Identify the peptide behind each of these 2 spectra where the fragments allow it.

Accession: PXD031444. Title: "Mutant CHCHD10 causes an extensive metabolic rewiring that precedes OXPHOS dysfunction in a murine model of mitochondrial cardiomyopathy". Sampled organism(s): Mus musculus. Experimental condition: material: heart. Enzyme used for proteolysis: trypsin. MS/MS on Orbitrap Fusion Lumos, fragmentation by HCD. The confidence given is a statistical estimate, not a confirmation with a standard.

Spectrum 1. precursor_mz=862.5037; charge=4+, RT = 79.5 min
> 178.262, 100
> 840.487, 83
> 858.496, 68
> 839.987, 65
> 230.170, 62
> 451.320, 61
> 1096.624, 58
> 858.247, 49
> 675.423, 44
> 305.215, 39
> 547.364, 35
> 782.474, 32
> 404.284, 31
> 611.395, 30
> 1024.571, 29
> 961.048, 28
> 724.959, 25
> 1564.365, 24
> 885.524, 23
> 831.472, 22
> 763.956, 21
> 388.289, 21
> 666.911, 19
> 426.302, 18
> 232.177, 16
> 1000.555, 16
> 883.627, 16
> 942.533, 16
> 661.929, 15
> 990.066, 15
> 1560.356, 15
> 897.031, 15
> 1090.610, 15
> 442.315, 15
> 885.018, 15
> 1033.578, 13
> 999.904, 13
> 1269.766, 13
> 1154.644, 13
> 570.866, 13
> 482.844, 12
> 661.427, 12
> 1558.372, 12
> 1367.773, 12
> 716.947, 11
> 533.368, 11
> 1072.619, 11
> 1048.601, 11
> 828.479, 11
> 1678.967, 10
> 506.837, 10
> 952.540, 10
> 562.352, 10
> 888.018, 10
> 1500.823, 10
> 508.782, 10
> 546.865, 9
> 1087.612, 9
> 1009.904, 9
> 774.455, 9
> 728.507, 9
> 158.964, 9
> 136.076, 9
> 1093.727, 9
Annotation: nothing assigned
Hits: no reliable match

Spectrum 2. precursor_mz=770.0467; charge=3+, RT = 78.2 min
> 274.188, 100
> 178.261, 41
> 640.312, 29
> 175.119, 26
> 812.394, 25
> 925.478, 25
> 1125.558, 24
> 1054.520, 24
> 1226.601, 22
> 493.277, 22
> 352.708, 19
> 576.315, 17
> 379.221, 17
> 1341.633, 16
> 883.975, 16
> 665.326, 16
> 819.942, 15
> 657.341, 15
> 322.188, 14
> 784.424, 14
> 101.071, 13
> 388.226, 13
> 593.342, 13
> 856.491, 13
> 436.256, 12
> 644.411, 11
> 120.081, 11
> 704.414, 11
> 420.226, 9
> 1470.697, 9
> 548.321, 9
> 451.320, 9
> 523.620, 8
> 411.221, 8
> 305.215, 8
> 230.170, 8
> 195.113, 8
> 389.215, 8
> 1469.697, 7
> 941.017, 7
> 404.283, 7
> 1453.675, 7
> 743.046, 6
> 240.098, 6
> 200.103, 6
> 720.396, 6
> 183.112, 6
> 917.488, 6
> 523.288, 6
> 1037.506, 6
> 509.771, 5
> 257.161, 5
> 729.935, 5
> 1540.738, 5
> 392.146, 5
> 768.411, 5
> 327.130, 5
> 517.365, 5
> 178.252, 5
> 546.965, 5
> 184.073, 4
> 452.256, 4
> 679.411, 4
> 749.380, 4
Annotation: 175.12 [y1] | 274.19 [y2] | 389.22 [y3] | 195.11 [y3^2+] | 665.33 [y5] | 812.39 [y6] | 925.48 [y7] | 1054.52 [y8] | 1125.56 [y9] | 1226.60 [y10] | 1341.63 [y11] | 1469.70 [y12] | 1540.74 [y13] | 768.41 [b4] | 420.23 [b5^2+] | 257.16 [y2-17] | 704.41 [b4-64] | 411.22 [b5-18^2+] | 200.10 [int AQ] | 392.15 [int FED] | 101.07 [immonium Q] | 120.08 [immonium F] | 305.22 [whole tag] | 1470.70 [y12 isotope]
Hits:
  M[Oxidation]GMK[TMTpro]AQDTAELFFEDVR (confidence 0.70)
  MGM[Oxidation]K[TMTpro]AQDTAELFFEDVR (confidence 0.30)
Localization is not certain.
Taxon: Mus musculus